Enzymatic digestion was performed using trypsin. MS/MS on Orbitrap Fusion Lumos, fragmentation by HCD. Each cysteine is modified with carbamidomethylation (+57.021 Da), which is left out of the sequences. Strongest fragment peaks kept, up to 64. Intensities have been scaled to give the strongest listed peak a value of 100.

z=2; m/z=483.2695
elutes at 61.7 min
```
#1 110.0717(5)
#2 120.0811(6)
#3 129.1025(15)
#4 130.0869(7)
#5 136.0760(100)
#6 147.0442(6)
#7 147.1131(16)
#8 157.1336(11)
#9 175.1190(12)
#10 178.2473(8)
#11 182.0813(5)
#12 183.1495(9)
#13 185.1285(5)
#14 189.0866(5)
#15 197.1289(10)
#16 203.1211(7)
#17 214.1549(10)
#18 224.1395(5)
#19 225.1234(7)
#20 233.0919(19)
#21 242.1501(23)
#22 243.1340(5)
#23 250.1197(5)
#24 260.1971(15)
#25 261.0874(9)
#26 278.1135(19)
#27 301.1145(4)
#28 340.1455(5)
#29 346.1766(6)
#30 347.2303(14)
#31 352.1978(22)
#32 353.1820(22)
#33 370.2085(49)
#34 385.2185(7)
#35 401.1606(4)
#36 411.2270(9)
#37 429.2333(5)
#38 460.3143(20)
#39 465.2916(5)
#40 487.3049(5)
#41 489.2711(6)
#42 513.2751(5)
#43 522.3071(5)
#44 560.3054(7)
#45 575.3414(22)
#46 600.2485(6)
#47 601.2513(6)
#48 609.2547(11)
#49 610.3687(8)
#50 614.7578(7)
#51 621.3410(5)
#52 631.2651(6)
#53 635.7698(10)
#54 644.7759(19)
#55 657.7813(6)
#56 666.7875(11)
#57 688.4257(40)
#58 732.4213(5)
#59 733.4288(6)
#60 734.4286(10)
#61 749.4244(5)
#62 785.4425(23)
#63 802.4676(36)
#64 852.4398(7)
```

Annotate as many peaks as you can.
y(1) +K 147.1131 | y(2) +I 260.1971 | y(3) +S 347.2303 | y(4) +L 460.3143 | y(5) +D 575.3414 | y(6) +L 688.4257 | y(7) +N 802.4676 | b(2) +YN 278.1135 | y(1)-18 129.1025 | y(1)-17 130.0869 | y(7)-17 785.4425 | b(2)-17 261.0874 | a(2) 250.1197 | int. LDLS 429.2333 | imm(Y) 136.0760

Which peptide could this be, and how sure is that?
YNLDLSIK
Confidence: confident

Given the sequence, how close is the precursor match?
m/z calculated: 483.2687. Resulting error: +1.6 ppm.

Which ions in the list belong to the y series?
y1, y2, y3, y4, y5, y6 and y7.

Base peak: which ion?
Ion: imm(Y). m/z: 136.0760. Corresponds to the immonium ion of tyrosine.

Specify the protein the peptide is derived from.
Formate--tetrahydrofolate ligase (fhs, Q2RM91), residues 441 to 448 (not unique: other genes encoding it, 1).